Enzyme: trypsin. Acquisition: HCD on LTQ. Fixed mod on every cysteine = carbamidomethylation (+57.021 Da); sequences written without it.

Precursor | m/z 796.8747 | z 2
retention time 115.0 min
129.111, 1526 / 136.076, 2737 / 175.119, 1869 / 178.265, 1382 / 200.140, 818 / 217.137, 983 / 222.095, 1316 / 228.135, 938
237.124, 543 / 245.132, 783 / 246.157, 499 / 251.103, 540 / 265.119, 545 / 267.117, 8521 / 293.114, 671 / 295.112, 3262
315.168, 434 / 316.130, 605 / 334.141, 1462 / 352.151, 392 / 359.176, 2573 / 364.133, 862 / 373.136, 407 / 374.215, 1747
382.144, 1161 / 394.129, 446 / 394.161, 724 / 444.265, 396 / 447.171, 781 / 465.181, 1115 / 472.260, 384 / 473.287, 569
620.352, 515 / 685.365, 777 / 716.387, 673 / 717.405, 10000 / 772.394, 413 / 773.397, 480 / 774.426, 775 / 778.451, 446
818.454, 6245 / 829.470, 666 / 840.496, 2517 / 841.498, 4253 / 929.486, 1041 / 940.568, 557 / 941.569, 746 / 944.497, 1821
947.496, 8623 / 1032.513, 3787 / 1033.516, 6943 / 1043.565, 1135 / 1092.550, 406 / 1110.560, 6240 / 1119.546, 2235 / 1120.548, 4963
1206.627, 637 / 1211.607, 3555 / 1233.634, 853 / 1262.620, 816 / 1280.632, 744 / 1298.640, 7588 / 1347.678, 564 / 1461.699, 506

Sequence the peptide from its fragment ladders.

The precursor at m/z 796.8747 with charge 2+ has a neutral mass of 1591.735 Da.

y series from the C-terminal end, starting value H2O + H+ (19.018):
y1 175.119: +156.101 = R
y2 246.157: +71.038 = A
y? 374.215: +128.058 = a mass that would fit Q, or A + G
y? 473.287: +99.072 = V
y? 620.352: +147.065 = F
y? 717.405: +97.053 = P
y? 818.454: +101.049 = T
y? 947.496: +129.042 = E
y? 1110.560: +163.064 = Y
y? 1211.607: +101.047 = T
y? 1298.640: +87.033 = S
y? 1461.699: +163.059 = Y
Spacing between the final y ion and MH+: 131.04 = M

b series, N-terminal end first, starting from the mass of a proton (1.007):
b2 295.112: +294.105 = a mass that would fit F + M(+15.99), or M + Y
b3 382.144: +87.032 = S

Partial sequence: MYSTYETPFV{128.058}AR.

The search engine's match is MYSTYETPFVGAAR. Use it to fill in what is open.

Gap 128.058 -> GA (128.059)
The peptide's calculated mass is 1591.734 Da.

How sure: high, 99%
Peaks accounted for:
m/z 717.405: y7
m/z 947.496: y9
m/z 267.117: a2
m/z 1298.640: y12
m/z 818.454: y8
m/z 1110.560: y10
m/z 1211.607: y11
m/z 295.112: b2
m/z 136.076: immonium Y
m/z 175.119: y1
m/z 374.215: y4
m/z 334.141: internal YST-H2O
m/z 382.144: b3
m/z 465.181: b4-H2O
m/z 929.486: y9-H2O
m/z 228.135: internal VGA
m/z 364.133: b3-H2O
m/z 1280.632: y12-H2O
m/z 394.161: internal TYE
m/z 293.114: internal YE
m/z 473.287: y5
m/z 265.119: internal TY
m/z 237.124: internal TY-CO
m/z 251.103: internal YS
m/z 620.352: y6
m/z 1461.699: y13
m/z 246.157: y2
m/z 1092.550: y10-H2O
m/z 352.151: internal YST
m/z 472.260: internal PFVGA